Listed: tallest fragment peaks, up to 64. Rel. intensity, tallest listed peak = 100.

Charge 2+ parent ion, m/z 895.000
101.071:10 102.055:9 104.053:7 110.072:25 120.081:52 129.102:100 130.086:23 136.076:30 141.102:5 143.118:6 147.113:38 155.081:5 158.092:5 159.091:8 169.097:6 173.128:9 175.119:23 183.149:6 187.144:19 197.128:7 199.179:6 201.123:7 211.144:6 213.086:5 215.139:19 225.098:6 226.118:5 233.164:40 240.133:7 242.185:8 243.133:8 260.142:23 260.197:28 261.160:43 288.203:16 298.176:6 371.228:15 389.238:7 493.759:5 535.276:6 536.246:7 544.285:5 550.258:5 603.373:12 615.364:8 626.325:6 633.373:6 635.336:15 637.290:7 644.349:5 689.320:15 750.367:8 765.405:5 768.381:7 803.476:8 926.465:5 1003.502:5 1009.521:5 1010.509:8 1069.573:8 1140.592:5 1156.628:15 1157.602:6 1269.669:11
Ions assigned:
  102.055 immonium E
  104.053 immonium M
  110.072 immonium H
  120.081 immonium F
  129.102 y1-H2O
  130.086 y1-NH3
  147.113 y1
  173.128 internal LS-CO
  187.144 internal TI-CO
  197.128 internal TI-H2O
  201.123 internal LS
  215.139 internal TI
  225.098 internal SH
  233.164 a2
  242.185 y2-H2O
  243.133 internal IE
  260.142 internal MK
  260.197 y2
  261.160 b2
  371.228 y3-H2O
  389.238 y3
  493.759 b8^2
  535.276 b9-H2O^2
  544.285 b9^2
  603.373 y5
  615.364 b5-H2O
  633.373 b5
  635.336 b11-H2O^2
  644.349 b11^2
  765.405 b13^2
  803.476 y7
  1069.573 y9
  1156.628 y10
  1269.669 b11-H2O
Proposed sequence: FLMKLSHETVTIELK
Conf.: 0.99
Modified residues: none
Formula: C82H137N19O23S
Calculated mass: 1787.9855 Da
Intensity explained: 71%
Cleavages seen: 10 of 14
Taxon: Homo sapiens
Precursor neutral mass: 1787.985 Da
Order not fixed by the main ion series: F1-L2, M3-L5, H7-E8

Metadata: The sample derives from Homo sapiens. Sample conditions: material: peripheral blood mononuclear cells; treatment: inflammatory stimulation; extract: nuclear proteins; method: Q Exactive LC-MS/MS. Proteins were cut into peptides with trypsin. How were the ions fragmented? By HCD.